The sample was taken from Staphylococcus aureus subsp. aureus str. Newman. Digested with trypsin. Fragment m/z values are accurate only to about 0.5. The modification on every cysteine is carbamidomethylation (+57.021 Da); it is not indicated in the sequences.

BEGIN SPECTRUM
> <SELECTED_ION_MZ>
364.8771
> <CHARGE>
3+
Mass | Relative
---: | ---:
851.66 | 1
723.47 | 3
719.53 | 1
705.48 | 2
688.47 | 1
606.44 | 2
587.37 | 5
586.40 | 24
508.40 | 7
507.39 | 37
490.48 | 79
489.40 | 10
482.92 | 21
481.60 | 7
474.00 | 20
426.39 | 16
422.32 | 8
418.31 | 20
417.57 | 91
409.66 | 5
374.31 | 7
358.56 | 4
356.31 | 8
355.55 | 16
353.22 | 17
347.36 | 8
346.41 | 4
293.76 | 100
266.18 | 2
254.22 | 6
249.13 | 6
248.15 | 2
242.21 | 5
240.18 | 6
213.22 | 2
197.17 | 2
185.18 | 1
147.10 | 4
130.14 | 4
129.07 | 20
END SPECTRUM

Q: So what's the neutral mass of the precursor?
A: Take the m/z, subtract 1.00728, multiply what remains by 3, and you get 1091.609 Da.

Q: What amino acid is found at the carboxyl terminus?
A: Lysine [K].

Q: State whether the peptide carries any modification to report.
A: No reportable modification.

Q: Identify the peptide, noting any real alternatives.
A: IKQHPDVQK 99%

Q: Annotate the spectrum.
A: y5^2 293.76 | y7-H2O^2 417.57 | y8^2 490.48 | b4 507.39 | y5 586.40 | b8^2 474.00 | y6-H2O^2 or b3-NH3 353.22 | y7^2 426.39 | y4 or b4-H2O 489.40 | b4 M+1 508.40 | y3 374.31 | b4^2 254.22 | b2 242.21 | y1 147.10 | y6 723.47 | b6 719.53

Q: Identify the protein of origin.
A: Uncharacterized protein (NWMN_0651, A0A0H3K7G8), residues 28 to 36.

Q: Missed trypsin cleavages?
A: Cleavage did not occur after K2; the total is 1.